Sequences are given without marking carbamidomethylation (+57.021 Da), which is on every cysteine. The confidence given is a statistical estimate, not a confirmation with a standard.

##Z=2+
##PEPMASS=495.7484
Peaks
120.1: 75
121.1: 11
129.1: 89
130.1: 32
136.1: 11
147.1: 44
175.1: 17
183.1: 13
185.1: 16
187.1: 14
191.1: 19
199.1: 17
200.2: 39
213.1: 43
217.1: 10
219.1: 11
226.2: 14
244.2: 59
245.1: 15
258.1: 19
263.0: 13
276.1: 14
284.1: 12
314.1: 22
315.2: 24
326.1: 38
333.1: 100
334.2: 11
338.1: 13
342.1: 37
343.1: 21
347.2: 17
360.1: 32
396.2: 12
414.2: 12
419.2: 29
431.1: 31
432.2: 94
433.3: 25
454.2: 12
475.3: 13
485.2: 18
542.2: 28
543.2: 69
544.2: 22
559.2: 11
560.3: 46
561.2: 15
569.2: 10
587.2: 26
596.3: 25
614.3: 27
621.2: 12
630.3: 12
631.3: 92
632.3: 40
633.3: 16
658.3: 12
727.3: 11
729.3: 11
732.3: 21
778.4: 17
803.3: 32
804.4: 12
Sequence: [-17.0265]-QTFAQVGEK (prob. 99%)
Theoretical neutral mass: 989.4818 Da | Precursor error: +0.4 ppm | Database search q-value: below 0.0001 | Protein match: Enoyl-[acyl-carrier-protein] reductase [NADH] (fabI, Q93DR0) | Location: 76-84 | Protein's organism: Trichodesmium erythraeum
Fragment annotation: 120.1 [immonium F], 129.1 [y1-H2O], 147.1 [y1], 185.1 [a2], 213.1 [b2], 258.1 [y2-H2O], 276.1 [y2], 315.2 [y3-H2O], 333.1 [y3], 342.1 [b3-H2O], 360.1 [b3], 414.2 [y4-H2O or b4-NH3], 431.1 [b4], 432.2 [y4], 433.3 [y4 M+1], 542.2 [y5-H2O or b5-NH3], 559.2 [b5], 560.3 [y5], 561.2 [y5 M+1], 614.3 [y6-NH3], 631.3 [y6], 632.3 [y6 M+1], 658.3 [b6], 778.4 [y7]

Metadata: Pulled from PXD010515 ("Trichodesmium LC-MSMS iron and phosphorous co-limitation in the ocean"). This sample is of Trichodesmium erythraeum IMS101 origin. Digest: trypsin. Spectrometer: Orbitrap Fusion. Fragment m/z values are accurate only to about 0.5.